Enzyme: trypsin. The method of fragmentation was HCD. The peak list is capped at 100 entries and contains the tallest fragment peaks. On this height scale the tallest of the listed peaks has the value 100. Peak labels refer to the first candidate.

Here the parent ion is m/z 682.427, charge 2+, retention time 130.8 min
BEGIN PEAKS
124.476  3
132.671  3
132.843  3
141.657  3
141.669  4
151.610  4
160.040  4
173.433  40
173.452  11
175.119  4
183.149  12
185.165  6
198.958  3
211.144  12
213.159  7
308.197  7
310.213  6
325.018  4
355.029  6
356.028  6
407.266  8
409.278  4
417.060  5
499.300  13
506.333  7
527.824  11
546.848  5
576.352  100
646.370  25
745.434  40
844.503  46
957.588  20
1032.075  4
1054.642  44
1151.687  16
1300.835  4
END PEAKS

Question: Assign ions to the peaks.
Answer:
175.119 → y1
499.300 → y4
646.370 → y5
745.434 → y6
844.503 → y7
957.588 → y8
1054.642 → y9
527.824 → y9^2+
1151.687 → y10
576.352 → y10^2+
213.159 → b2
310.213 → b3
407.266 → b4
185.165 → a2
183.149 → internal LP-CO
211.144 → internal LP
308.197 → internal LPP
409.278 → internal PIVV
506.333 → internal PPIVV

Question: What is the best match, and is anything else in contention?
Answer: VLPPIVVFPQVR - 0.99